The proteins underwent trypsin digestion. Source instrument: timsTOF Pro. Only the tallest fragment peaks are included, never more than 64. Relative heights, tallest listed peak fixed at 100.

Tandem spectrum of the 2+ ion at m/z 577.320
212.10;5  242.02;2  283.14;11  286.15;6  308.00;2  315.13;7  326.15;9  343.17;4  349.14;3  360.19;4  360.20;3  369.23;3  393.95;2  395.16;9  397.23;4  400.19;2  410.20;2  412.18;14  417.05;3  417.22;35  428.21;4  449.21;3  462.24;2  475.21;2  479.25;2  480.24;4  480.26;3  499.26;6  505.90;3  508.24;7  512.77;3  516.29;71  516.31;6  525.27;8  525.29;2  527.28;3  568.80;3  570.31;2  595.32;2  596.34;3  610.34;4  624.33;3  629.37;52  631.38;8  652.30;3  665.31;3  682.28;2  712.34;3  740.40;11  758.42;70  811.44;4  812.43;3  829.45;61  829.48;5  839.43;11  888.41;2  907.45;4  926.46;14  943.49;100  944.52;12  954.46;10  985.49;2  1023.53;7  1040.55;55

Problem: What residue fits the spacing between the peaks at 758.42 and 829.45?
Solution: That is a gap of 71.03, so it matches alanine (A) (residue mass 71.04).

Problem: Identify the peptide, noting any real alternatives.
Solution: IPNAEIVGGQR
Match confidence: near certain, 99%

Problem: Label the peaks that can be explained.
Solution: y4 417.22, y5 516.29, y6 629.37, y7 758.42, y8 829.45, y9 943.49, y10 1040.55, b5 525.27, y2-NH3 286.15, y3-NH3 343.17, y4-NH3 400.19, y5-NH3 499.26, y7-H2O 740.40, y8-H2O 811.44, y8-NH3 812.43, y9-NH3 926.46, y10-NH3 1023.53, b5-NH3 508.24, precursor-NH3++ 568.80, internal PNA 283.14, internal NAE 315.13, internal PNAE 412.18, internal NAEI 428.21, internal PNAEIV 624.33

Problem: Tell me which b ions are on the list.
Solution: b5.

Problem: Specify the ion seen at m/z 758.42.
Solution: Ion: y7. m/z: 758.42. Corresponds to the last 7 residues (EIVGGQR), charge 1+.